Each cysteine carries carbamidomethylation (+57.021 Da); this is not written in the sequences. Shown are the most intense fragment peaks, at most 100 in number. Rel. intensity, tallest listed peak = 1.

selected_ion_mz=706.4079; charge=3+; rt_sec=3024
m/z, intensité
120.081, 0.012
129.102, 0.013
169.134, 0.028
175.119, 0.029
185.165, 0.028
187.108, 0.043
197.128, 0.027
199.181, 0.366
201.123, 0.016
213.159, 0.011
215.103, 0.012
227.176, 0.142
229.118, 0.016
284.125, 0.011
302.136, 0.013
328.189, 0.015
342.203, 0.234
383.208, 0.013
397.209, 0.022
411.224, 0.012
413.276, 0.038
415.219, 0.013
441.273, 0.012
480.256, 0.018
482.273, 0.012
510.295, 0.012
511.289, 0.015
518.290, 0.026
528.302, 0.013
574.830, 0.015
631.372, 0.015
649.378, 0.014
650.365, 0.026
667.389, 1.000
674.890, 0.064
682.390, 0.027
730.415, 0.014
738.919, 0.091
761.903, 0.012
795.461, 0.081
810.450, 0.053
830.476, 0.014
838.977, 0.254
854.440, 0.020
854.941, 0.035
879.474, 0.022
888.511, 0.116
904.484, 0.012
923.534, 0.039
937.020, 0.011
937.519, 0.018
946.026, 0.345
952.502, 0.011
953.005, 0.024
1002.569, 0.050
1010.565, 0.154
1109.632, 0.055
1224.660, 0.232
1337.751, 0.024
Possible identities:
#1 LLDVSLQSILRPDPPQGLR, almost certain
Error: +0.7 ppm; Matched intensity: 77%; Backbone bonds with an ion: 13 of 18; Precursor neutral mass: 2116.202 Da
Assignments:
y1: 175.119
internal VS: 187.108
a2: 199.181
internal SL: 201.123
internal DV: 215.103
b2: 227.176
internal LD: 229.118
internal DVS-H2O: 284.125
internal DVS: 302.136
internal LDV: 328.189
b3: 342.203
a4: 413.276
internal LDVS: 415.219
b4: 441.273
internal LRPD: 482.273
b5-H2O: 510.295
y9++: 518.290
b5: 528.302
y10++: 574.830
y11++: 631.372
y6-NH3: 650.365
y6: 667.389
y12++: 674.890
y13++: 738.919
y14++: 795.461
y15++: 838.977
y8: 879.474
y16++: 888.511
y17-H2O++: 937.020
y17-NH3++: 937.519
y17++: 946.026
y18++: 1002.569

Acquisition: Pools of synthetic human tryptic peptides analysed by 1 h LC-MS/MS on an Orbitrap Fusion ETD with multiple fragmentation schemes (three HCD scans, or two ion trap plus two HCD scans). Experimental condition: run type: standard. The peptide ions were fragmented by HCD. The peptides are synthetic standards.